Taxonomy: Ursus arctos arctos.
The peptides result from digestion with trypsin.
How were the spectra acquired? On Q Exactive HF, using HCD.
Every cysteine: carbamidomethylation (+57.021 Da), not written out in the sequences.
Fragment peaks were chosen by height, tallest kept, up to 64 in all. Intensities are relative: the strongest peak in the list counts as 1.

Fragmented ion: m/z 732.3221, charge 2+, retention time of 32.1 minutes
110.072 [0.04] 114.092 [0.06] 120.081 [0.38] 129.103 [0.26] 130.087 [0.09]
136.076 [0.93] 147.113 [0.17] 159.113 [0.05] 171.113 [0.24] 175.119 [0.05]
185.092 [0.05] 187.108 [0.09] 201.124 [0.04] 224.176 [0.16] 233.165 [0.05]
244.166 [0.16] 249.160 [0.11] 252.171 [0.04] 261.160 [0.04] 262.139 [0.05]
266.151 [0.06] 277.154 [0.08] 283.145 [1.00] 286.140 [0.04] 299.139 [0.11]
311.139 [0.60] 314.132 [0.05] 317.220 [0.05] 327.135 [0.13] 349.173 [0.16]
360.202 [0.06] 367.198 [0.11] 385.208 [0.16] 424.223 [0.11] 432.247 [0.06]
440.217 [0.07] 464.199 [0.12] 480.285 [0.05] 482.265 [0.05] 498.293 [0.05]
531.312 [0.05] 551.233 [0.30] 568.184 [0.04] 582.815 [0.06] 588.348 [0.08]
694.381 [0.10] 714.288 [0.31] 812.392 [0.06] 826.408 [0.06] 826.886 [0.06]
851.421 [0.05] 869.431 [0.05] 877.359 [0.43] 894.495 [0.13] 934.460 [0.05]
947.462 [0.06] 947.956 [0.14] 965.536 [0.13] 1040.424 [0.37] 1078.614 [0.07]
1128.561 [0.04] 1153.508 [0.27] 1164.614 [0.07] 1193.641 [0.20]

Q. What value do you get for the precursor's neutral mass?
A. In daltons, 1462.630, from (m/z − 1.00728) × 2.

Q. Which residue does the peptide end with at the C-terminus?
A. Lysine, K.

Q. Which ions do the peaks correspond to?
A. 147.113: y1 +K | 262.139: y2 +D | 349.173: y3 +S | 464.199: y4 +D | 551.233: y5 +S | 714.288: y6 +Y | 877.359: y7 +Y | 1040.424: y8 +Y | 1153.508: y9 +L | 311.139: b2 +YF | 424.223: b3 +L | 129.103: y1-H2O | 130.087: y1-NH3 | 283.145: a2 | 233.165: internal-FL-CO | 249.160: internal-LY-CO | 261.160: internal-FL | 277.154: internal-LY | 299.139: internal-YY-CO | 327.135: internal-YY | 440.217: internal-LYY | 120.081: immonium F | 136.076: immonium Y

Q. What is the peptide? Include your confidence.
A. YFLYYYSDSDK
Conf.: confident, 99%